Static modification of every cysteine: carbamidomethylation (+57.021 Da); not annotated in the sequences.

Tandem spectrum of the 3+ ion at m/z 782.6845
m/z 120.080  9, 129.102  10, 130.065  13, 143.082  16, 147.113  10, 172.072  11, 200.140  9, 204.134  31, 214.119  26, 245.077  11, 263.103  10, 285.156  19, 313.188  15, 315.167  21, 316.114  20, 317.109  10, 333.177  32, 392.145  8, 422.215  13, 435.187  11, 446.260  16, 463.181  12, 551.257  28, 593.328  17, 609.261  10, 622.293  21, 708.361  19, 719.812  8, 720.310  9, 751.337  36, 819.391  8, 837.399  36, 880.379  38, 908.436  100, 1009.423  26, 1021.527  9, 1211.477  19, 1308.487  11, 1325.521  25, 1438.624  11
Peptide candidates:
1. [Carbamyl]-VAAHEAEEESDNIAEDFLEGK, probability 99%
Formula: C98H148N26O41
Theoretical neutral mass: 2345.0295 Da
Error: +0.9 ppm
Bond coverage: 19 of 20
From protein: Vacuolar protein sorting-associated protein 37A (VPS37A, Q8NEZ2)
Residues: 336-356
Organism: Homo sapiens
Measured neutral mass: 2345.032 Da
Annotated peaks: 908.436 -> y8+; 880.379 -> b8+; 837.399 -> y7+; 751.337 -> b7+; 333.177 -> y3+; 204.134 -> y2+; 551.257 -> b5+; 1009.423 -> b9+; 214.119 -> b2+; 1325.521 -> b12+; 315.167 -> y3-H2O+; 622.293 -> b6+; 316.114 -> internal-AED; 285.156 -> b3+; 708.361 -> y6+; 1211.477 -> b11+; 593.328 -> y5+; 446.260 -> y4+; 143.082 -> b1+; 422.215 -> b4+; 463.181 -> internal-AEDF; 1308.487 -> b12-NH3+; 245.077 -> internal-ED; 263.103 -> internal-DF; 129.102 -> y1-H2O+; 147.113 -> y1+; 317.109 -> internal-SDN; 120.080 -> imm F; 1021.527 -> y9+; 720.310 -> b13++ iso1; 719.812 -> b13++; 392.145 -> internal-EDF; 819.391 -> y7-H2O+

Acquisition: The sample was obtained from Homo sapiens. Sample conditions: clinical group: histologically normal; time: adult; material: monocytes; extract: basic reversed-phase peptide fractionation; method: basic reversed-phase fractionation, LTQ Orbitrap Elite; fraction: 12. Digestion: trypsin. The method of fragmentation was HCD.